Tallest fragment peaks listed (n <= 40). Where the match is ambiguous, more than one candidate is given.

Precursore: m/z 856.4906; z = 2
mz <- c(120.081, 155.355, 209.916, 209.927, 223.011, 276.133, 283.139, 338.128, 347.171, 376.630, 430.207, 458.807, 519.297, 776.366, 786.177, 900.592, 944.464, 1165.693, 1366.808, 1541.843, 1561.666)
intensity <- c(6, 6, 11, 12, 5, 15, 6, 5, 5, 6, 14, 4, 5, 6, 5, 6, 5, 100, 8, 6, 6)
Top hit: FQATVPIGVILAPTER [about even]
Peak labels: 1165.693 [y11], 276.133 [b2], 347.171 [b3], 430.207 [b4-H2O], 120.081 [immonium F]

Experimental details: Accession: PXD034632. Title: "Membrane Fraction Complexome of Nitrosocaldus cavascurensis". The sample material stems from Candidatus Nitrosocaldus cavascurensis. The sample: material: cell membrane fraction; medium: freshwater medium with 1 mM ammonium chloride and 1 mM pyruvate; setting: bioreactor batch culture at 68 °C, pH 7.0; extract: n-dodecyl-beta-D-maltoside solubilized membrane proteins, blue-native PAGE gel bands. The proteins were cleaved with trypsin. Spectra from Q Exactive HF. These are deconvoluted peaks, so an ion of higher charge, the precursor included, can appear at its 1+ m/z.